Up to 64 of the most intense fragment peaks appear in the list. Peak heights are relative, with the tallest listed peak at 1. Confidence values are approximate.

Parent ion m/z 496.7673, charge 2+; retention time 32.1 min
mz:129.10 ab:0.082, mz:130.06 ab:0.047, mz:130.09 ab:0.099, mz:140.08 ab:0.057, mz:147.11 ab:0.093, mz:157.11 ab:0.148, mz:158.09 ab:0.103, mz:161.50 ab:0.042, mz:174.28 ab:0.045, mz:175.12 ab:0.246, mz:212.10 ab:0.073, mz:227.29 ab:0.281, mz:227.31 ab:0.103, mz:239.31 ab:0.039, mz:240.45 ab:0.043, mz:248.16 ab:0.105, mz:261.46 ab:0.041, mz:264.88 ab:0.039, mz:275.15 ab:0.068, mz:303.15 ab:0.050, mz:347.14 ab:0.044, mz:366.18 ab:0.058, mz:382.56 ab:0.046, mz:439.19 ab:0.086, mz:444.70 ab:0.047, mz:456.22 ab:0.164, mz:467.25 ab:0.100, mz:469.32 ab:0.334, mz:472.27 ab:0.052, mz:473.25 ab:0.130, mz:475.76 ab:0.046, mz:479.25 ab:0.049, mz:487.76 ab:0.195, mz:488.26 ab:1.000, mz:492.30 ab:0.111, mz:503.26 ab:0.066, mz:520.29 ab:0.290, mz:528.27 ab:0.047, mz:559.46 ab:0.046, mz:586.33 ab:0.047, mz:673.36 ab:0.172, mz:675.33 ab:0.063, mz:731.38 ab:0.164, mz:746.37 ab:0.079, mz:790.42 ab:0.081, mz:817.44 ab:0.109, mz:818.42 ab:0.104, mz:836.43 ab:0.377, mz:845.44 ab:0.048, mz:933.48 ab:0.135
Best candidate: RYSLPNSR (prob. 0.99)
Modifications: none; Calculated monoisotopic mass: 991.5199 Da; Precursor mass error: +0.1 ppm; Explained intensity: 58%; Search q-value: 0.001; Measured neutral mass: 991.520 Da; Order not fixed by the main ion series: P5-N6
Fragment ions: precursor-NH3^2 = 488.26; y7 = 836.43; b4 = 520.29; y1 = 175.12; precursor-H2O^2 = 487.76; y6 = 673.36; b6 = 731.38; y4-NH3 = 456.22; y1-H2O = 157.11; y4 = 473.25; a4 = 492.30; b7 = 818.42; y1-NH3 = 158.09; a7 = 790.42; internal PN = 212.10; b4-NH3 = 503.26; b2-NH3 = 303.15; y5 = 586.33

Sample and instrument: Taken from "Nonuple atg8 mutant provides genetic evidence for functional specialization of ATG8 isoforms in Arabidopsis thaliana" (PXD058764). Taxonomy: Arabidopsis thaliana. Digest: trypsin. MS2 spectra: HCD, acquired on Orbitrap Exploris 480.